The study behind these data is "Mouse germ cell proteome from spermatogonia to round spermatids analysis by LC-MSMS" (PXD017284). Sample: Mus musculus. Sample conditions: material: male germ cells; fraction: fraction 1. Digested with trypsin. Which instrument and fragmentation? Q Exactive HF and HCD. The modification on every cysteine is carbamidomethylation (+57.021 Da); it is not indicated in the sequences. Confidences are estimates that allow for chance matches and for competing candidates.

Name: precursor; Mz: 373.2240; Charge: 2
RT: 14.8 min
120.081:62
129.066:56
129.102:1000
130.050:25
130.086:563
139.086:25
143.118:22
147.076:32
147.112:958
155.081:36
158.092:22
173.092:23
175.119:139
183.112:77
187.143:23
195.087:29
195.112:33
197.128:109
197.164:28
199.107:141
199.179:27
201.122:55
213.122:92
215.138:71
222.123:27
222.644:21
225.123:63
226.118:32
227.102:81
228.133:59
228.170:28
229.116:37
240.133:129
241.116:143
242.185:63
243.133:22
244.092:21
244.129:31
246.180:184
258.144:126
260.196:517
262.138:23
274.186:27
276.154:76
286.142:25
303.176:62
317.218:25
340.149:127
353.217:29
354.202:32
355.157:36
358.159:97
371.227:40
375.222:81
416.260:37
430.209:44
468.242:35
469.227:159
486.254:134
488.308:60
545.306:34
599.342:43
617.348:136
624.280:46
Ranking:
- SGIIDLK - about even
Neutral mass: 744.433 Da
Matched peaks: y1-H2O = 129.102; y1 = 147.112; y1-NH3 = 130.086; y2 = 260.196; b5 = 486.254; b3-H2O = 240.133; b3 = 258.144; y3 = 375.222; y2-H2O = 242.185; y4 = 488.308; internal ID-CO = 201.122; b6 = 599.342; b4 = 371.227; internal ID = 229.116; b5-H2O = 468.242; b4-H2O = 353.217